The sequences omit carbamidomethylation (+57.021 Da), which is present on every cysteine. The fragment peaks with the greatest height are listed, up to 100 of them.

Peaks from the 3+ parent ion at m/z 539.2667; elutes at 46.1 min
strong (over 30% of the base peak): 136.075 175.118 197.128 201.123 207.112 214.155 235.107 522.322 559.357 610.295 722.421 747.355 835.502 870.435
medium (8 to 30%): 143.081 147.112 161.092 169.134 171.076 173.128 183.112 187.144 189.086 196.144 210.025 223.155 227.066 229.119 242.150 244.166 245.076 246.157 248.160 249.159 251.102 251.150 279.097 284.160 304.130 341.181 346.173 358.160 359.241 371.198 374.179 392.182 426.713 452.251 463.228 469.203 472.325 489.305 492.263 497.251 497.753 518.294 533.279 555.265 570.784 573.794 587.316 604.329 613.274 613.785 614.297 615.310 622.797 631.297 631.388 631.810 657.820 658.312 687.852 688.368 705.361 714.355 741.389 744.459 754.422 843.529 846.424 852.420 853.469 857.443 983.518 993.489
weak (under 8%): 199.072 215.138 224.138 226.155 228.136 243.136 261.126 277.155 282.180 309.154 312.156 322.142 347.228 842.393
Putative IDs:
1. STLSSFFVHFNSSR [0.99]
Molecular formula: C73H106N20O22
Calculated mass: 1614.7791 Da
Precursor error: -0.5 ppm
Matched intensity: 19%
Backbone bonds with an ion: 10 of 13
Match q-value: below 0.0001
Order not fixed by the main ion series: S1-T2, N11-S13
Peak identities: 161.092 a2; 171.076 b2-H2O; 175.118 y1; 189.086 b2; 284.160 b3-H2O; 371.198 b4-H2O; 374.179 y6 2+; 463.228 y4; 497.251 y8 2+; 570.784 y9 2+; 610.295 y5; 614.297 y10 2+; 657.820 y11 2+; 705.361 y12-H2O 2+; 714.355 y12 2+; 747.355 y6; 846.424 y7; 993.489 y8

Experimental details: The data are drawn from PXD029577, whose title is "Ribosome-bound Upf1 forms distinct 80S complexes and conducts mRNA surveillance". The origin of the sample is Saccharomyces cerevisiae. Sample conditions: method: Orbitrap Fusion Lumos, C-terminal FLAG tag dataset. The protein sample was treated with trypsin for digestion.